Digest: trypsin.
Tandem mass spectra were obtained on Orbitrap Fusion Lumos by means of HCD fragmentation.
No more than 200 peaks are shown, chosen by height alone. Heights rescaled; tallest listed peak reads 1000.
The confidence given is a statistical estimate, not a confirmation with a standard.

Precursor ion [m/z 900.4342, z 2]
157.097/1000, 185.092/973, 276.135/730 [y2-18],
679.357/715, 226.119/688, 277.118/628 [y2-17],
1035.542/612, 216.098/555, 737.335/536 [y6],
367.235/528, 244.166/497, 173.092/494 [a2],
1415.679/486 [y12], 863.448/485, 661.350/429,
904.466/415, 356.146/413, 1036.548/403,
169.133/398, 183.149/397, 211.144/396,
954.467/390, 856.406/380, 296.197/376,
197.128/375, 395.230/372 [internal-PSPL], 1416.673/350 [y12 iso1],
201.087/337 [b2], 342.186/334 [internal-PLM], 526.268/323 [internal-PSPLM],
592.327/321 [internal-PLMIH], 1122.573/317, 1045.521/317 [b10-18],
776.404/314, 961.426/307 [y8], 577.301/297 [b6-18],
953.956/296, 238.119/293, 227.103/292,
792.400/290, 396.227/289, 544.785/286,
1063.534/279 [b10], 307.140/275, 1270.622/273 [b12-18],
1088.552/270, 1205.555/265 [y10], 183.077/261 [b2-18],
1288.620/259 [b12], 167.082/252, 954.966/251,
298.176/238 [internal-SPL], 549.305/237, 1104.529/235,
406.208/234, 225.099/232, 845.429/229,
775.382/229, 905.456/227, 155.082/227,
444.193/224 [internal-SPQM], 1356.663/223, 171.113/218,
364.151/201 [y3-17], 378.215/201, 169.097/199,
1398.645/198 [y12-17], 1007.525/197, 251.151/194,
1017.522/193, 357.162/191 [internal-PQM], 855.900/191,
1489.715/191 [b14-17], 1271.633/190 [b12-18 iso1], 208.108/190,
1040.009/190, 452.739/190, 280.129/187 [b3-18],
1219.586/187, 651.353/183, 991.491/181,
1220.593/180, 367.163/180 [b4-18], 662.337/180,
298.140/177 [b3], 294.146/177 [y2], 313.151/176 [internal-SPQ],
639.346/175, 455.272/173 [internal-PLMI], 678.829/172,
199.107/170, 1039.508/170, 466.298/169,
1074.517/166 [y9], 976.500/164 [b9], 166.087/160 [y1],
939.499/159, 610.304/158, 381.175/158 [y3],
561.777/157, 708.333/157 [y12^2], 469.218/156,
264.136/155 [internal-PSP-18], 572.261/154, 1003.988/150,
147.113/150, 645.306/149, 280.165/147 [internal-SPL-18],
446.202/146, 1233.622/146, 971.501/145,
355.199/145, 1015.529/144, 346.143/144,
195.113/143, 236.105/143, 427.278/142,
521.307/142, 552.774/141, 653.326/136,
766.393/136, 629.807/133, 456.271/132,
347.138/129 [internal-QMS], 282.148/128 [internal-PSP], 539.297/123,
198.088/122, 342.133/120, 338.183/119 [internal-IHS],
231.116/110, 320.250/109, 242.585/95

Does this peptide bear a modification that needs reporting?
The answer is no.

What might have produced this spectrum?
1) EAPSPLMIHSPQMSQF	0.90

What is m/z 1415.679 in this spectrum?
mz=1415.679; ion=y12; description=the last 12 residues (PLMIHSPQMSQF), charge 1+

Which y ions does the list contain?
y1, y2, y3, y6, y8, y9, y10 and y12.